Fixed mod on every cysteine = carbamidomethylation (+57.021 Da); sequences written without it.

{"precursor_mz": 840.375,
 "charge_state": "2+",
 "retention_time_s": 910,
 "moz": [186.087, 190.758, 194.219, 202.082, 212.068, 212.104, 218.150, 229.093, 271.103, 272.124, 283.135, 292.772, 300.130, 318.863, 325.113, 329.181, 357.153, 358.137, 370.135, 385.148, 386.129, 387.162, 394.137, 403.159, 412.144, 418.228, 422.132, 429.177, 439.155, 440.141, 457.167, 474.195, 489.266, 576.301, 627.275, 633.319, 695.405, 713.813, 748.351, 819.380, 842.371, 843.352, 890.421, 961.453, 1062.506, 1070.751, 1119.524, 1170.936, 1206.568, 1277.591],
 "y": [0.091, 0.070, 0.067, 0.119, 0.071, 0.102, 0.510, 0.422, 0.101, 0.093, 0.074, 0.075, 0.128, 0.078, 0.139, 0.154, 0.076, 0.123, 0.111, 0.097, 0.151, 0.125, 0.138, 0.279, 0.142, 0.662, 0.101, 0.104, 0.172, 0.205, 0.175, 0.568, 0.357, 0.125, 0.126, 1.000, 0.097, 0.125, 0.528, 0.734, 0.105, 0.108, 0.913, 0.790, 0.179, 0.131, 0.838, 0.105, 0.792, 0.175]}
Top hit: SSNNASGTAAADGSAAEAK, confident
Mods: none | Elemental formula: C64H106N22O31 | Calculated monoisotopic mass: 1678.7394 Da | Share of listed intensity explained: 80% | Protein match: Eukaryotic translation initiation factor eIF-4E,putative (LMXM_27_1620, E9AZ65) | Residues: 107-125 | Organism: Leishmania mexicana | Precursor neutral mass: 1678.735 Da
Interpreted peaks: 186.087 = int NA, 202.082 = int SN, 218.150 = y2, 229.093 = int NN, 271.103 = b3-H2O, 272.124 = int AAE, 300.130 = int NNA, 329.181 = y3-H2O, 385.148 = b4-H2O, 386.129 = b4-NH3, 387.162 = int SNNA, 403.159 = b4, 418.228 = y4, 457.167 = b5-NH3, 474.195 = b5, 489.266 = y5, 576.301 = y6, 633.319 = y7, 748.351 = y8, 819.380 = y9, 843.352 = b10-H2O, 890.421 = y10, 961.453 = y11, 1062.506 = y12, 1119.524 = y13, 1206.568 = y14, 1277.591 = y15

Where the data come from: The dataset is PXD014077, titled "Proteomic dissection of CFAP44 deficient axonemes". Source species: Leishmania mexicana MHOM/GT/2001/U1103. Recorded for this sample: strain: MHOM/GT/2001/U1103 Cas9 T7; material: flagellar skeletons (axonemes) of promastigotes; genotype: parental (Cas9 T7); extract: detergent- and salt-insoluble flagellar skeleton fraction. Protein digestion was performed with trypsin. Fragmentation: HCD; instrument: Q Exactive.